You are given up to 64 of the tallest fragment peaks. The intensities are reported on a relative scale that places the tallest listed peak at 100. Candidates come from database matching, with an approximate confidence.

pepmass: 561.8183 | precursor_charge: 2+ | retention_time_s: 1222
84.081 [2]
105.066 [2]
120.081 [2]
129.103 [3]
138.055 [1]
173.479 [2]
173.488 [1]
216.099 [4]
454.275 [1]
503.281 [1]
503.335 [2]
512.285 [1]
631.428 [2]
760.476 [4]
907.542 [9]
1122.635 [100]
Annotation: 503.34 -> y4; 631.43 -> y5; 760.48 -> y6; 907.54 -> y7; 454.28 -> y7++; 216.10 -> b2; 503.28 -> b8++; 1122.64 -> p; 84.08 -> imm. K-NH3; 120.08 -> imm. F
Hits: {"SQFEKTRKV": "99%"}
Modified residues: none
Theoretical neutral mass: 1121.6193 Da
From protein: DNA-directed RNA polymerase III subunit RPC2 (POLR3B, Q9NW08)
Residues: 457-465
Species: Homo sapiens
Observed mass: 1121.622 Da
Order not fixed by the main ion series: S1-Q2, T6-K8

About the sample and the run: Sample source (organism): Homo sapiens. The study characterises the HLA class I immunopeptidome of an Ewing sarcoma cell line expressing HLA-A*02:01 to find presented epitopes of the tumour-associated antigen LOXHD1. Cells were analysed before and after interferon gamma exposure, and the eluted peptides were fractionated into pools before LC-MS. Measurement was carried out with no protease digestion. Instrument | Orbitrap Fusion.